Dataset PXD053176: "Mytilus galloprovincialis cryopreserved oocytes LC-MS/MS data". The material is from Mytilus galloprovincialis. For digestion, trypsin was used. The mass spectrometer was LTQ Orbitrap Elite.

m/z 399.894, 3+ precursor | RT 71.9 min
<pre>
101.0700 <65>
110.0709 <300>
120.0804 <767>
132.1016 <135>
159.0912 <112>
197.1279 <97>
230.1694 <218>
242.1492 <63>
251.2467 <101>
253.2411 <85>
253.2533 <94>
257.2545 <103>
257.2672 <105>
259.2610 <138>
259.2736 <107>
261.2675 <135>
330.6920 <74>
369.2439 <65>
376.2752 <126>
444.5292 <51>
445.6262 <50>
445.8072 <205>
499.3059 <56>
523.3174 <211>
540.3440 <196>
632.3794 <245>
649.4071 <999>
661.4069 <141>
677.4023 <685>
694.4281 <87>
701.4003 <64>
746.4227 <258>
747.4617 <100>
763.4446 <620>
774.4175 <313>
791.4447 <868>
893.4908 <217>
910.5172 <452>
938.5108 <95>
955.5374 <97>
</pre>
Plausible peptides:
#1 [TMT6plex]-RPGHNFQL 0.98
Formula: C51[13C]4H85N16[15N]O13; Explained intensity: 68%; Protein match: LHFPL tetraspan subfamily member 3 protein (MGAL_10B022061, A0A8B6F9S5); Residues: 120-127; Order not fixed by the main ion series: R1-G3
Interpreted peaks:
| m/z | ion |
|---|---|
| 101.0700 | imm Q |
| 110.0709 | imm H |
| 120.0804 | imm F |
| 132.1016 | y1 |
| 230.1694 | intact tag |
| 242.1492 | y2-H2O |
| 330.6920 | b4-NH3(2+) |
| 523.3174 | b3-NH3 |
| 540.3440 | b3 |
| 649.4071 | a4 |
| 677.4023 | b4 |
| 763.4446 | a5 |
| 774.4175 | b5-NH3 |
| 791.4447 | b5 |
| 910.5172 | a6 |
| 938.5108 | b6 |